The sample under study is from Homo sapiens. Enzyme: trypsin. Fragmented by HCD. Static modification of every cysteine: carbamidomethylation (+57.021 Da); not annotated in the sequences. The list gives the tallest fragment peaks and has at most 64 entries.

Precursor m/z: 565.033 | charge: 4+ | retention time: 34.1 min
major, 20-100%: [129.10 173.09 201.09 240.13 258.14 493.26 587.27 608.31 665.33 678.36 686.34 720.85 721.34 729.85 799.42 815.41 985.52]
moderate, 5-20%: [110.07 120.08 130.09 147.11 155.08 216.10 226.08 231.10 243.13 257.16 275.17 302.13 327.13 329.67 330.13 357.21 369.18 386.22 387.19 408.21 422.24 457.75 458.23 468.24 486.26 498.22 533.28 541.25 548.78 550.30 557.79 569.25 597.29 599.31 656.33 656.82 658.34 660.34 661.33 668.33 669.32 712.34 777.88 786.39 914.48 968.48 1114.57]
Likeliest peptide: AEEKEVIENTEAVHQQFQK, 0.99
Chemical formula: C97H153N27O35
Monoisotopic mass: 2256.1022 Da
Explained intensity: 86%
Backbone bonds with an ion: 17 of 18
Protein's organism: Homo sapiens
Residues whose order the peaks leave open: A1-E2
Interpreted peaks: 147.11 y1 +K | 275.17 y2 +Q | 422.24 y3 +F | 550.30 y4 +Q | 678.36 y5 +Q | 815.41 y6 +H | 408.21 y6++ | 914.48 y7 +V | 457.75 y7++ | 985.52 y8 +A | 493.26 y8++ | 1114.57 y9 +E | 557.79 y9++ | 608.31 y10++ +T | 665.33 y11++ +N | 729.85 y12++ +E | 786.39 y13++ +I | 201.09 b2 +AE | 330.13 b3 +E | 458.23 b4 +K | 587.27 b5 +E | 686.34 b6 +V | 799.42 b7 +I | 129.10 y1-H2O | 130.09 y1-NH3 | 257.16 y2-H2O | 258.14 y2-NH3 | 533.28 y4-NH3 | 661.33 y5-NH3 | 548.78 y9-H2O++ | 656.33 y11-H2O++ | 656.82 y11-NH3++ | 720.85 y12-H2O++ | 721.34 y12-NH3++ | 777.88 y13-NH3++ | 569.25 b5-H2O | 668.33 b6-H2O | 173.09 a2 | 302.13 a3 | 658.34 a6 | 216.10 internal NT | 231.10 internal TE | 243.13 internal IE | 357.21 internal KEV | 369.18 internal EEK-H2O | 387.19 internal EEK | 486.26 internal EKEV | 541.25 internal HQQF | 110.07 imm H | 120.08 imm F